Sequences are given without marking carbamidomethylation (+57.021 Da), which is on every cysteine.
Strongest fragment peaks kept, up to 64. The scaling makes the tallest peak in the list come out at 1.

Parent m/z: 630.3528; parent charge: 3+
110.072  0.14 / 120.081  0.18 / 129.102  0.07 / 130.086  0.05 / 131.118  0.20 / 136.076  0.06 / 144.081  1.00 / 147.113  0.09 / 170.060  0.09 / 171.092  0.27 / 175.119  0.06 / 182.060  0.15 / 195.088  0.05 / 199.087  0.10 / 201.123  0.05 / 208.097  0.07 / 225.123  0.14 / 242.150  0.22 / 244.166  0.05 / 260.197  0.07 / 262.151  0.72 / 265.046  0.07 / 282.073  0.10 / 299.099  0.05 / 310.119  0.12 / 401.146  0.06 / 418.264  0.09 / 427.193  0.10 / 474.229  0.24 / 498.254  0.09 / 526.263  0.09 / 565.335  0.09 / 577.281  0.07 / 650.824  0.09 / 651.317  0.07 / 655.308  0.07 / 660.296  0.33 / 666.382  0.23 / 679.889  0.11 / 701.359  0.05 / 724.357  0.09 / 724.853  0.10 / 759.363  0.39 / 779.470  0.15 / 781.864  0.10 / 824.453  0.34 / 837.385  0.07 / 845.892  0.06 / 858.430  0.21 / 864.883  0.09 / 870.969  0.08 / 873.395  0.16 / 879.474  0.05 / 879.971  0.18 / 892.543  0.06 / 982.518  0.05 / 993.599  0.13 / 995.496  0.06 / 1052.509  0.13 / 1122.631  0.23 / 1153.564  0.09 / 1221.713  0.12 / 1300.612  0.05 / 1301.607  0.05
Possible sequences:
1) LQTSTHVETLLTFSALK (confidence 0.99)
Molecular formula: C85H141N21O27 | Precursor error: +3.2 ppm | Cleavages seen: 12 of 16 | Protein match: Disintegrin and metalloproteinase domain-containing protein 17 (ADAM17, P78536) | Location: 60-76 | Measured neutral mass: 1888.037 Da
Peaks accounted for: 110.072 (Imm-H); 120.081 (Imm-F); 129.102 (y1-18); 130.086 (y1-17); 147.113 (y1); 201.123 (y4-17(2+)); 225.123 (b2-17); 242.150 (b2); 260.197 (y2); 418.264 (y4); 427.193 (internal TSTH); 565.335 (y5); 651.317 (b6-17); 666.382 (y6); 679.889 (y12(2+)); 779.470 (y7); 824.453 (y15(2+)); 879.474 (y16-18(2+)); 879.971 (y16-17(2+)); 892.543 (y8); 993.599 (y9); 1122.631 (y10); 1221.713 (y11)

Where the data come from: The sample was obtained from Homo sapiens. The data were collected using HCD fragmentation.